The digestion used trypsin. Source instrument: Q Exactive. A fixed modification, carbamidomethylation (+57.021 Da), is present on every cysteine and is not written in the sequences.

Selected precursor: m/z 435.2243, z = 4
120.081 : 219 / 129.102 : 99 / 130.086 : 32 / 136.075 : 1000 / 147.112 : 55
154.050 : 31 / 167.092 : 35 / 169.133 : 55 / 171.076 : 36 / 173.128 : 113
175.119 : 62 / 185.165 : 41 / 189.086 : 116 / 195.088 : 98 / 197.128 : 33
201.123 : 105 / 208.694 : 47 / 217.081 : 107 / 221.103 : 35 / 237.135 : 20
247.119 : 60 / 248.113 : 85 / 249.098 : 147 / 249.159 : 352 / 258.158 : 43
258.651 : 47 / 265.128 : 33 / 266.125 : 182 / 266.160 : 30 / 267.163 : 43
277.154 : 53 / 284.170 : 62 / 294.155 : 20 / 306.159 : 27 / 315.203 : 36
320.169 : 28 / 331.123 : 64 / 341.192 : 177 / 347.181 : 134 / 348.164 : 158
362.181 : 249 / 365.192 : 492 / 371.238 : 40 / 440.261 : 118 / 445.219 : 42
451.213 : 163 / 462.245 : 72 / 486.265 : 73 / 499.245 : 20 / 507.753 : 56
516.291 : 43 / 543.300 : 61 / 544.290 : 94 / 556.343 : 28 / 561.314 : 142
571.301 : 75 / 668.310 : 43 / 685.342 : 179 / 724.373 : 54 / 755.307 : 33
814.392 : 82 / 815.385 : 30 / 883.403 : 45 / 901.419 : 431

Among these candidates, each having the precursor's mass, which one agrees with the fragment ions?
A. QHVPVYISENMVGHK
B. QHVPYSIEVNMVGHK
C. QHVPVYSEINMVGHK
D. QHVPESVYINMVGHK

QHVPVYISENMVGHK, listed as A. Compare the matched b and y ions: 15 for A, 9 for B, 12 for C and 9 for D.

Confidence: very high
Assignments: y1 147.112, y2 284.170, y3 341.192, y4 440.261, y5 571.301, y6 685.342, y7 814.392, y8 901.419, y8^2+ 451.213, y9^2+ 507.753, b2 266.125, b3 365.192, b4 462.245, b5 561.314, b6 724.373, y1-H2O 129.102, y1-NH3 130.086, y2-H2O 266.160, y6-NH3 668.310, y8-H2O 883.403, y9-NH3^2+ 499.245, b2-H2O 248.113, b2-NH3 249.098, b3-H2O 347.181, b3-NH3 348.164, b4-NH3 445.219, b5-H2O 543.300, b5-NH3 544.290, GH-CO internal 167.092, VP-CO internal 169.133, IS-CO internal 173.128, SE-CO internal 189.086, GH internal 195.088, VP internal 197.128, IS internal 201.123, SE internal 217.081, HV internal 237.135, YI-CO internal 249.159, YI internal 277.154, VGH internal 294.155, SEN internal 331.123, Imm-Y 136.075